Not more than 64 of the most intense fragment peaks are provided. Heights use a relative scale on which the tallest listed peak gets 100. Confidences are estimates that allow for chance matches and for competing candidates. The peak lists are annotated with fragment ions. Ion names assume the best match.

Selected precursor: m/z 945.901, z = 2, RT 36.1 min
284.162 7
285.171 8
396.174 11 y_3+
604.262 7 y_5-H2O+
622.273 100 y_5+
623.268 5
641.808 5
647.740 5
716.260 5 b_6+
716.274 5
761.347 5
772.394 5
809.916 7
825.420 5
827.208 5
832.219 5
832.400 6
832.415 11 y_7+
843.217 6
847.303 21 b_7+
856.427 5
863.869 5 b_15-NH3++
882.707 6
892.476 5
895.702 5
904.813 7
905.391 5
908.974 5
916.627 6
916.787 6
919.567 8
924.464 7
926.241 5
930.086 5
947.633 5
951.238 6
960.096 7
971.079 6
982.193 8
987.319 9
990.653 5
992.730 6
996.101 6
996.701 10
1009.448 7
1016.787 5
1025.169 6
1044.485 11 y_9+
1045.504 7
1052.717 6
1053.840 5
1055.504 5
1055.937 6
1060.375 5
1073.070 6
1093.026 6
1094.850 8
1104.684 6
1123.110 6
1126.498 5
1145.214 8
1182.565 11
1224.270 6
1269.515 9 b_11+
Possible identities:
1. GHYDENMPDPLPEFTE (prob. 90%)
Mods: none
Elemental formula: C83H115N19O30S
Monoisotopic mass: 1889.7778 Da
Matched intensity: 35%
Organism: Mus musculus
Order not fixed by the main ion series: G1-N6, P8-D9, P10-L11, P12-E13, F14-E16

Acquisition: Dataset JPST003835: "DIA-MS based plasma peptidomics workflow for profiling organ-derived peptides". Sample species: Mus musculus. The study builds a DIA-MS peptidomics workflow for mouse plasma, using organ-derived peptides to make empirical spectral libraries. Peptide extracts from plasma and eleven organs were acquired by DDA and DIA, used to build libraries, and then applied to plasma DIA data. The workflow contained no protease digestion step. Instrument | timsTOF HT.